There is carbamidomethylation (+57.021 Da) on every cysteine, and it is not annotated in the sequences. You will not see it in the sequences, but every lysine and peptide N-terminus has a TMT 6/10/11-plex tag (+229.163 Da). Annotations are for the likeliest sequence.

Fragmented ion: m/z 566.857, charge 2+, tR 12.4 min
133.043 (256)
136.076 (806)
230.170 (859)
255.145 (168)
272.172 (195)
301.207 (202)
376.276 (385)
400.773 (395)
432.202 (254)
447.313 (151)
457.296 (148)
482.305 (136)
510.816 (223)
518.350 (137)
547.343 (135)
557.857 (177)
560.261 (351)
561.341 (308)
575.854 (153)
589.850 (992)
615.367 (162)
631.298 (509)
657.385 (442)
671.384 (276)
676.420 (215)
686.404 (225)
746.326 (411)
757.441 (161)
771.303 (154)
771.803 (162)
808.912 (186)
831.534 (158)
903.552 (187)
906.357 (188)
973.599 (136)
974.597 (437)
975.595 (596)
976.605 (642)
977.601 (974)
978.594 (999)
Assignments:
376.276: y_1
447.313: y_2
518.350: y_3
676.420: y_5
457.296: b_3
615.367: b_5
686.404: b_6
757.441: b_7
557.857: precursor-H2O^2
230.170: cleaved tag
Ranked matches:
- GGLSAAAK | 90%
Calculated monoisotopic mass: 1131.7018 Da; Matched intensity: 19%; Protein's organism: Chaetomium thermophilum

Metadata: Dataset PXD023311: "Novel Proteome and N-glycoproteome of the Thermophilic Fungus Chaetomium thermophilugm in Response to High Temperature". The biological material was derived from Thermochaetoides thermophila. Experimental condition: strain: CGMCC 3.17990; material: mycelium; medium: CCM medium; time: 3 days growth; temperature: 30, 50 and 55 °C mixed in one TMT set; fraction: 15. The protease here was trypsin. Acquisition: HCD on Q Exactive Plus.